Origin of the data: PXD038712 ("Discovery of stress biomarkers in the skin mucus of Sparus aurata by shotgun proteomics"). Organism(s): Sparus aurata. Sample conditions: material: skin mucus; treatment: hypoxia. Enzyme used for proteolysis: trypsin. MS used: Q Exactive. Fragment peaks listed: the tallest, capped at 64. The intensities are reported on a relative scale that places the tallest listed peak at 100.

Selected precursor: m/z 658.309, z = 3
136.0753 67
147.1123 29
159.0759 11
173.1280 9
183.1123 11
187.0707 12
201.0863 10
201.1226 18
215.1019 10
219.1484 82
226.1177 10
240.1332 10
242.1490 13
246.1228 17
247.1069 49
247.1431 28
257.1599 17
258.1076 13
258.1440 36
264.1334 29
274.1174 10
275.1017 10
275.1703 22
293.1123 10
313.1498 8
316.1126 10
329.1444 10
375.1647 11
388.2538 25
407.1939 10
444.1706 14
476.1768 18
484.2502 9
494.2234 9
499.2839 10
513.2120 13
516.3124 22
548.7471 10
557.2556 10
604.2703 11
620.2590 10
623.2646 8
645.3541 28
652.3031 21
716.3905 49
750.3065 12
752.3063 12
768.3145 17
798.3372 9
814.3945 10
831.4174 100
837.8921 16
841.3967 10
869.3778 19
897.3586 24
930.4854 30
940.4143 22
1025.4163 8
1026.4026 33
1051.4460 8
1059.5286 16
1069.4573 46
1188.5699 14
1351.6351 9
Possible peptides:
* QYSDKYEEVDAEQLQK 99%
Formula: C85H129N21O33; Explained intensity: 66%; Protein's organism: Sparus aurata; Precursor neutral mass: 1971.905 Da; Stretches of unproven order: Q1-Y2, S3-K5
Ion assignments:
136.0753 67 imm. Y
147.1123 29 y1
159.0759 11 DA-CO internal
173.1280 9 ?
183.1123 11 ?
187.0707 12 DA internal
201.0863 10 AE internal
201.1226 18 ?
215.1019 10 VD internal
219.1484 82 ?
226.1177 10 ?
240.1332 10 ?
242.1490 13 QL internal
246.1228 17 ?
247.1069 49 ?
247.1431 28 ?
257.1599 17 y2-H2O
258.1076 13 EQ internal
258.1440 36 y2-NH3
264.1334 29 a2
274.1174 10 b2-H2O
275.1017 10 b2-NH3
275.1703 22 y2
293.1123 10 YE internal
313.1498 8 ?
316.1126 10 DAE internal
329.1444 10 AEQ internal
375.1647 11 ?
388.2538 25 y3
407.1939 10 DKY internal
444.1706 14 DAEQ internal
476.1768 18 b4-H2O
484.2502 9 ?
494.2234 9 YSDK internal
499.2839 10 y4-NH3
513.2120 13 b8-H2O²⁺
516.3124 22 y4
548.7471 10 ?
557.2556 10 ?
604.2703 11 b5-H2O
620.2590 10 b10-H2O²⁺
623.2646 8 ?
645.3541 28 y5
652.3031 21 p-H2O³⁺
716.3905 49 y6
750.3065 12 ?
752.3063 12 ?
768.3145 17 b6-NH3
798.3372 9 ?
814.3945 10 y7-NH3
831.4174 100 y7
837.8921 16 ?
841.3967 10 y14²⁺
869.3778 19 ?
897.3586 24 b7-NH3
930.4854 30 y8
940.4143 22 ?
1025.4163 8 b8-H2O
1026.4026 33 b8-NH3
1051.4460 8 ?
1059.5286 16 y9
1069.4573 46 ?
1188.5699 14 y10
1351.6351 9 y11